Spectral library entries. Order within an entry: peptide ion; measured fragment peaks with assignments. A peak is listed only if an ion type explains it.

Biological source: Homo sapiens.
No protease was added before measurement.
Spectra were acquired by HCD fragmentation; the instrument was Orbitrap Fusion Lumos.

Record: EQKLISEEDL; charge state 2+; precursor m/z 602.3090
132.102 712 y(1)
173.128 52 int IS-CO
183.113 67 int IS-H2O
189.087 155 int SE-CO
199.071 134 int SE-H2O
201.123 342 int IS
217.082 574 int SE
227.066 155 int ED-H2O
229.118 165 y(2)-H2O
240.098 219 b(2)-H2O
241.082 134 b(2)-NH3
245.077 205 int ED
247.129 853 y(2)
258.108 154 b(2)
259.092 92 int EE
328.114 96 int SEE-H2O
346.124 263 int SEE
355.270 101 int KLI
356.108 112 int EED-H2O
358.161 190 y(3)-H2O
368.193 147 b(3)-H2O
370.245 102 int QKL
374.119 84 int EED
376.171 174 y(3)
386.204 95 b(3)
459.209 55 int ISEE
461.151 481 int SEED
481.277 731 b(4)-H2O
499.288 343 b(4)
574.235 165 y(5)-H2O
584.378 51 a(5)
592.246 145 y(5)
594.361 999 b(5)-H2O
612.372 311 b(5)
681.391 91 b(6)-H2O
687.319 60 y(6)-H2O
699.404 72 b(6)
810.437 241 b(7)-H2O
828.450 89 b(7)
939.483 160 b(8)-H2O
946.511 306 y(8)
957.490 110 b(8)
1054.505 399 b(9)-H2O
1072.514 304 b(9)
Confidence: 0.99

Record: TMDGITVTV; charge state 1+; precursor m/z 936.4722
201.124 587 y(2)-H2O
205.101 555 a(2)
219.134 756 y(2)
233.095 560 b(2)
254.150 439 int GIT-H2O
272.160 259 int GIT
284.161 315 int TVT-H2O
286.139 322 int DGI
302.171 272 int TVT
304.096 392 int MDG
348.122 590 b(3)
371.230 89 int GITV
387.133 429 b(4)-H2O
387.187 552 int DGIT
401.240 102 y(4)-H2O
405.144 999 b(4)
417.180 125 int MDGI
490.233 897 a(5)
500.217 463 b(5)-H2O
518.229 309 b(5)
591.283 146 a(6)
601.266 515 b(6)-H2O
619.276 253 b(6)
690.348 96 a(7)
700.333 253 b(7)-H2O
718.346 80 b(7)
Confidence: 0.99

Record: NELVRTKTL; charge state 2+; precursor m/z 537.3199
132.102 66 y(1)
215.139 115 y(2)-H2O
216.098 394 a(2)
226.082 178 b(2)-H2O
230.150 32 int TK
233.150 401 y(2)
244.093 590 b(2)
329.182 19 a(3)
340.150 25 b(3)-NH3
357.177 261 b(3)
361.243 28 y(3)
386.251 36 int RTK
412.735 29 b(7)-NH3++
415.777 163 y(7)++
421.248 49 b(7)++
456.247 19 b(4)
462.291 45 y(4)
462.767 87 b(8)-H2O++
463.262 98 b(8)-NH3++
471.293 65 y(8)-H2O++
471.771 451 b(8)++
480.298 127 y(8)++
485.321 63 int VRTK
498.301 38 int ELVR
528.315 194 precursor-H2O++
528.809 313 precursor-NH3++
595.318 16 b(5)-NH3
600.385 30 y(5)-H2O
601.370 19 y(5)-NH3
612.346 69 b(5)
618.394 310 y(5)
696.369 22 b(6)-NH3
699.451 114 y(6)-H2O
713.395 54 b(6)
717.463 698 y(6)
812.537 82 y(7)-H2O
813.527 34 y(7)-NH3
823.481 31 b(7)-H2O
824.464 93 b(7)-NH3
830.547 999 y(7)
841.490 704 b(7)
925.513 21 b(8)-NH3
941.578 20 y(8)-H2O
942.536 36 b(8)
959.590 90 y(8)
Confidence: 0.99